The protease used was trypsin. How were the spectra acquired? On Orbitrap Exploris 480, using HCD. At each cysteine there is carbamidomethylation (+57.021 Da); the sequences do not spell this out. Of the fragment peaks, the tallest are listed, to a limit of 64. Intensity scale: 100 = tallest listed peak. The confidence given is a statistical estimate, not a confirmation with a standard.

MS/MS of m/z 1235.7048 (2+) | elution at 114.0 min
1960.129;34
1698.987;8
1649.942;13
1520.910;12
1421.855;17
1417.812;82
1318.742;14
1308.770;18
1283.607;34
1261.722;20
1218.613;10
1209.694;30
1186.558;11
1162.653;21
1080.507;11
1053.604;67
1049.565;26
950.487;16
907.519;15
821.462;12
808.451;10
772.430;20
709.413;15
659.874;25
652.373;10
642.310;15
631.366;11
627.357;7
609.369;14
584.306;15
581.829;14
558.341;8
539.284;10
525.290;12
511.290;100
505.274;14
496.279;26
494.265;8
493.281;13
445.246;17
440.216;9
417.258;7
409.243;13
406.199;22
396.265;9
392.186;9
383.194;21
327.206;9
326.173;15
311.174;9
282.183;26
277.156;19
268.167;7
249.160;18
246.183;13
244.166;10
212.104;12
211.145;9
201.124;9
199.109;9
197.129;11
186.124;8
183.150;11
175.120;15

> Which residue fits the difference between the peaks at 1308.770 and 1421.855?
The two peaks differ by 113.085; this matches leucine or isoleucine (L/I), residue mass 113.084.

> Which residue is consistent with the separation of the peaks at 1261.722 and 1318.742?
A gap of 57.020 fits glycine (G), residue mass 57.021.

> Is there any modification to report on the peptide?
No, none.

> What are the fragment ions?
y_2+ +VK (246.183), y_3+ +Y (409.243), y_4+ +S (496.279), y_5+ +L (609.369), y_6+ +Y (772.430), y_9+ +PAI (1053.604), y_11+ +GV (1209.694), y_12+ +V (1308.770), y_13+ +I (1421.855), y_14+ +V (1520.910), y_15+ +E (1649.942), y_18+ +PNV (1960.129), b_2+ +KG (186.124), b_4+ +PL (396.265), b_5+ +D (511.290), b_8+ +PNV (821.462), b_9+ +E (950.487), b_10+ +V (1049.565), b_11+ +I (1162.653), b_11++ (581.829), b_12+ +V (1261.722), b_12++ (631.366), b_13+ +G (1318.742), b_13++ (659.874), b_14+ +V (1417.812), b_14++ (709.413), b_17+ +PAI (1698.987), b_5-H2O+ (493.281), b_5-NH3+ (494.265), int. PL-CO (183.150), int. VP (197.129), int. LS (201.124), int. PL (211.145), int. PN (212.104), int. IY-CO (249.160), int. GPL (268.167), int. IY (277.156), int. PAI (282.183), int. PNV (311.174), int. PLD (326.173), int. GPLD (383.194), int. LDPN (440.216), int. PAIY (445.246), int. PNVEV (539.284), int. PNVEVI (652.373)

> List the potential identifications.
1. KGPLDPNVEVIVGVPAIYLSYVK [0.99]

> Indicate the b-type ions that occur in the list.
b2, b4, b5, b8, b9, b10, b11, b12, b13, b14 and b17.

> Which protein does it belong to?
Triosephosphate isomerase (Tpi, P82204), residues 29 to 51; number of other genes with the same peptide: 1.

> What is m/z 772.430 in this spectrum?
m/z: 772.430 | Ion: y_6+ | Description: the last 6 residues (YLSYVK), charge 1+